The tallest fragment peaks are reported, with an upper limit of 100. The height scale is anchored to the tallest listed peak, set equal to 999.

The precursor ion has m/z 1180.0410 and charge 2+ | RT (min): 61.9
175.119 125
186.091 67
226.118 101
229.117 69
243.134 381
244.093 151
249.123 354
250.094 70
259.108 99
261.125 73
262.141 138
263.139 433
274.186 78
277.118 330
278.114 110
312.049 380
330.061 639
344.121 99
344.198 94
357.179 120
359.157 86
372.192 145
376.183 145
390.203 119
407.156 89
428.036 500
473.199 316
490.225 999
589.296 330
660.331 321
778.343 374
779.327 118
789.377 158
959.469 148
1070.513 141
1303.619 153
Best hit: EFLENYLM(ox)TDQGLEAVNNDK (99%)
Molecular formula: C101H155N25O38S | Precursor error: -0.5 ppm | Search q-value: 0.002
Annotated peaks: {"y2 +DK": 262.14, "y3 +N": 376.18, "y4 +N": 490.23, "y5 +V": 589.30, "y6 +A": 660.33, "y7 +E": 789.38, "y9 +GL": 959.47, "y12 +TDQ": 1303.62, "b2 +EF": 277.12, "b3 +L": 390.20, "y3-NH3": 359.16, "y4-NH3": 473.20, "y10-NH3": 1070.51, "b2-H2O": 259.11, "b3-H2O": 372.19, "b6-H2O": 778.34, "b6-NH3": 779.33, "a2": 249.12, "internal LE": 243.13, "internal EN": 244.09, "internal LM(ox)": 261.13, "internal NY": 278.11, "internal NND": 344.12, "internal LEN": 357.18, "internal ENY": 407.16}

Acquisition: Sample from Klebsiella pneumoniae. Conditions of this sample: extract: phosphopeptide enrichment. Proteolysis was carried out with trypsin. The mass spectrometer used for acquisition was TripleTOF 5600.